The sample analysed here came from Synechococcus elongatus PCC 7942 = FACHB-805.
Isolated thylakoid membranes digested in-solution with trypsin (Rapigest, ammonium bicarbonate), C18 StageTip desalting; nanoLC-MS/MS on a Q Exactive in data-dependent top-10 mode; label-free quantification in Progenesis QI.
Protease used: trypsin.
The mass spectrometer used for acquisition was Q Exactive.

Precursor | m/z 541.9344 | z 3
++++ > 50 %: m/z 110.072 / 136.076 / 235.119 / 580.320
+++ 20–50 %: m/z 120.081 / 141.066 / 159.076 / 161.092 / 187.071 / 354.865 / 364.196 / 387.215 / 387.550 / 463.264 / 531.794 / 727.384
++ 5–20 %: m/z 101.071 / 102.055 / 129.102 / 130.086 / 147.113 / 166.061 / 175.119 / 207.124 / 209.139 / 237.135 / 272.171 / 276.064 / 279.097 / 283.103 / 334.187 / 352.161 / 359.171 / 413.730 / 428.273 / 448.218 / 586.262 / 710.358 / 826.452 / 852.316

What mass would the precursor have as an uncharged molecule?
Using (m/z − 1.00728) × 3, the mass is 1622.781 Da.

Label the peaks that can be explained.
y1 (175.12) | y2 (272.17) | y3 (428.27) | y6 (727.38) | y6 2+ (364.20) | y7 (826.45) | y7 2+ (413.73) | y8 2+ (463.26) | y9 2+ (531.79) | y10 2+ (580.32) | b2 (187.07) | y6-NH3 (710.36) | a2 (159.08) | int(PH-CO) (207.12) | int(HV-CO) (209.14) | int(PH) (235.12) | int(HV) (237.14) | int(YD) (279.10) | int(PHV) (334.19) | immonium E (102.06) | immonium H (110.07) | immonium Y (136.08)

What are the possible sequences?
GEYDPHVVPSDRPR
Est. probability: 99%
Not ruled out: -

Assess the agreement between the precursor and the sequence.
The error is +0.8 ppm relative to the theoretical m/z of 541.9340.